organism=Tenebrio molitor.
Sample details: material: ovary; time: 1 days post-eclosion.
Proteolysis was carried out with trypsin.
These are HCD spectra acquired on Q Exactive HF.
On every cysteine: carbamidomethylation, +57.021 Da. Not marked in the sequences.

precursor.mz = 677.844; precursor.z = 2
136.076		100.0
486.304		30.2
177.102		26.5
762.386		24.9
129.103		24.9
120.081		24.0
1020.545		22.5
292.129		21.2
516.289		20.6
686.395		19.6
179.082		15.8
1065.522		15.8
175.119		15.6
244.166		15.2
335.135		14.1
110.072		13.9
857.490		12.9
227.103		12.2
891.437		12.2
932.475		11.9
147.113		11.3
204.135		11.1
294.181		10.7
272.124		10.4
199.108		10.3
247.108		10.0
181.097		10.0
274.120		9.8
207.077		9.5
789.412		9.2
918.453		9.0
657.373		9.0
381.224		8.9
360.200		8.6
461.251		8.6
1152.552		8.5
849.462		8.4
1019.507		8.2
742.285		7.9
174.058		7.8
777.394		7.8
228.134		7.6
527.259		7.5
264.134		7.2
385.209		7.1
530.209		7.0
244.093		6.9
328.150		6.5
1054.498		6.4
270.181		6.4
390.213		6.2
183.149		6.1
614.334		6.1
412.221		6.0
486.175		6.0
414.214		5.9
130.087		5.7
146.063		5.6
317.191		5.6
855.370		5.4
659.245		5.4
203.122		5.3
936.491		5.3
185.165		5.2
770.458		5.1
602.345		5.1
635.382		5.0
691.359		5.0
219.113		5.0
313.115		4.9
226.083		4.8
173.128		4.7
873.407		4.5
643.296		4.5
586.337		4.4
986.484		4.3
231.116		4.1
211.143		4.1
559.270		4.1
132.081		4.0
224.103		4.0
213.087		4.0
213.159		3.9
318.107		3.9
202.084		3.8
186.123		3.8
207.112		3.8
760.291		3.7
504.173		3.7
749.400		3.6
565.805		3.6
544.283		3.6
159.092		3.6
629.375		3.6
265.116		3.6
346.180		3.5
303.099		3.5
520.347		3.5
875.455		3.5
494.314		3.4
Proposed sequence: (carb)-YQYSLYLHPK
Certainty: highly likely
PTMs: carbamylation on the N-terminus | Intensity explained: 30% | Bond coverage: 8 of 9 | Protein: Apolipophorin (GEV33_014302, A0A8J6LD42) | Taxon: Tenebrio molitor | Order not fixed by the main ion series: Y6-L7
Ions assigned: 136.076 (imm Y) | 129.103 (y1-H2O) | 1020.545 (y8) | 179.082 (a1) | 244.166 (y2) | 335.135 (b2) | 110.072 (imm H) | 857.490 (y7) | 147.113 (y1) | 207.077 (b1) | 657.373 (y5) | 381.224 (y3) | 414.214 (internal-YLH) | 130.087 (y1-NH3) | 770.458 (y6) | 318.107 (b2-NH3) | 565.805 (y9-H2O(2+))